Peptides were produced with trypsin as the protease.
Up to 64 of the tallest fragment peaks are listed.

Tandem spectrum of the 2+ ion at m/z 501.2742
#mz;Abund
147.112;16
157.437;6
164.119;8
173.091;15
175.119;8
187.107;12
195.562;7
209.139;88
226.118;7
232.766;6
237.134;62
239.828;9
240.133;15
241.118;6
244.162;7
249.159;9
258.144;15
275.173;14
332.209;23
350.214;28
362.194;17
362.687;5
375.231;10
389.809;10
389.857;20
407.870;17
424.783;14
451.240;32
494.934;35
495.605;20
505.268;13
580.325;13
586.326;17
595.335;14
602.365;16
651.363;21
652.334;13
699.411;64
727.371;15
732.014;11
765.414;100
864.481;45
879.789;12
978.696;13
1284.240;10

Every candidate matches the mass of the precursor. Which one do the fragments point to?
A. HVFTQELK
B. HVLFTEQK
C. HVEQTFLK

Answer: B
In terms of matched b and y ions, the counts are 4 for A, 9 for B and 4 for C.

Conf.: secure, 99%
Annotated peaks: y(1) at 147.112, a(2) at 209.139, b(2) at 237.134, y(2)-NH3 at 258.144, y(2) at 275.173, b(3)-H2O at 332.209, b(3) at 350.214, y(4) at 505.268, b(5)-H2O at 580.325, y(5) at 652.334, b(6) at 727.371, y(6) at 765.414, y(7) at 864.481